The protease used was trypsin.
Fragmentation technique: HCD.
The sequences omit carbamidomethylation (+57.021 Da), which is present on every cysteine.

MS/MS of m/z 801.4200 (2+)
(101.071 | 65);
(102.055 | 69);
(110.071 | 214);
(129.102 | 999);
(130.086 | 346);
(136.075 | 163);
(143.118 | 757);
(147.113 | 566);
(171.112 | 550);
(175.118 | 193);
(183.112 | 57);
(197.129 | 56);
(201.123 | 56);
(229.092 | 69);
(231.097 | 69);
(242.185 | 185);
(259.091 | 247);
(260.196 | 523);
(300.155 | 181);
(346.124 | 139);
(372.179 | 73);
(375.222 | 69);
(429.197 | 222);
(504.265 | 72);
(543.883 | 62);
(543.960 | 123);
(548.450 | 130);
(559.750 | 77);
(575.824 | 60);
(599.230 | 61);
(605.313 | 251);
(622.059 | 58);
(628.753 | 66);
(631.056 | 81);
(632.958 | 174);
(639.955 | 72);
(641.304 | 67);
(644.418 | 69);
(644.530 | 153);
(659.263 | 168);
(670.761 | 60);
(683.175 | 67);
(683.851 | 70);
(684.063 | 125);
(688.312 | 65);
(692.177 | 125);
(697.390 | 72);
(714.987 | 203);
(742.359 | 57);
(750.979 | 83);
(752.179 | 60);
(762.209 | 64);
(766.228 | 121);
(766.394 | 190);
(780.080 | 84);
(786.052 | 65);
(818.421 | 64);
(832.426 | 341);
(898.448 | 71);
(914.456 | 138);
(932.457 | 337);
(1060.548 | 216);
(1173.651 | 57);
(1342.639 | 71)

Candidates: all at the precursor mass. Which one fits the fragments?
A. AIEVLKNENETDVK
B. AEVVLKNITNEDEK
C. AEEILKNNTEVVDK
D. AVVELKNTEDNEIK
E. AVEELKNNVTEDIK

It is E, AVEELKNNVTEDIK. Count the b and y ions that match: 1 for A, 2 for B, 1 for C, 4 for D and 13 for E.

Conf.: 0.99
Fragment assignments:
102.055	immonium E
129.102	y1-H2O
130.086	y1-NH3
143.118	a2
147.113	y1
171.112	b2
183.112	VT-H2O internal
201.123	VT internal
229.092	NN internal
231.097	TE internal
242.185	y2-H2O
259.091	EE internal
260.196	y2
300.155	b3
346.124	TED internal
372.179	EEL internal
375.222	y3
429.197	b4
504.265	y4
605.313	y5
818.421	y7
914.456	y8-H2O
932.457	y8
1060.548	y9
1173.651	y10
1342.639	b12